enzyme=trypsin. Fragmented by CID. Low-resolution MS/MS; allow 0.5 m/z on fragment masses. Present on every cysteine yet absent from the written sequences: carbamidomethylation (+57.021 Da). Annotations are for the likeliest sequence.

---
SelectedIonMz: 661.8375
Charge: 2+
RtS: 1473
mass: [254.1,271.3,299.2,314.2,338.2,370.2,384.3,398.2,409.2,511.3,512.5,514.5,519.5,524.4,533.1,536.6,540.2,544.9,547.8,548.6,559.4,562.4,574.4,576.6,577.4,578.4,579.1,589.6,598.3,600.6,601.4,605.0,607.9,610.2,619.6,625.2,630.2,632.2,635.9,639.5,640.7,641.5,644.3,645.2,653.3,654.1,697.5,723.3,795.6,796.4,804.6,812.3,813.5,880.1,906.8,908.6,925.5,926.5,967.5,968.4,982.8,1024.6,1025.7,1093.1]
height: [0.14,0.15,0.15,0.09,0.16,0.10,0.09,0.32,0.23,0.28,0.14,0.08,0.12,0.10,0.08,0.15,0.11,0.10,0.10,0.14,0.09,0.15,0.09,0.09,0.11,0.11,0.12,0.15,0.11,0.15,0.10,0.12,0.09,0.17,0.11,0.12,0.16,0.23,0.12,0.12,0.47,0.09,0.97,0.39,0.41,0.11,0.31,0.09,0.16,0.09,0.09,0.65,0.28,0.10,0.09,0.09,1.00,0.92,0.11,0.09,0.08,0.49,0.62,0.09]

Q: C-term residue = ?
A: Arginine, i.e. R.

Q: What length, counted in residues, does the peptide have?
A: It has 13 residues.

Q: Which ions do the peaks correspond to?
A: 338.2 (y2 +YR), 409.2 (y3 +A), 697.5 (y6 +NSS), 812.3 (y7 +D), 925.5 (y8 +I), 1024.6 (y9 +V), 562.4 (y10²⁺ +V), 299.2 (b4), 398.2 (b5 +V), 511.3 (b6 +I), 967.5 (b11-H2O), 271.3 (a4), 370.2 (a5)

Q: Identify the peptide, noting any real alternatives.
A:
1) AGAVVIDNSSAYR (99%)

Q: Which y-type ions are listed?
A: y2, y3, y6, y7, y8, y9 and y10.

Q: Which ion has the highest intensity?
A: That peak, m/z 925.5, is y8: the last 8 residues (IDNSSAYR), charge 1+.

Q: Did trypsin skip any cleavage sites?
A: No.

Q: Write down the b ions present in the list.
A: b4, b5 and b6.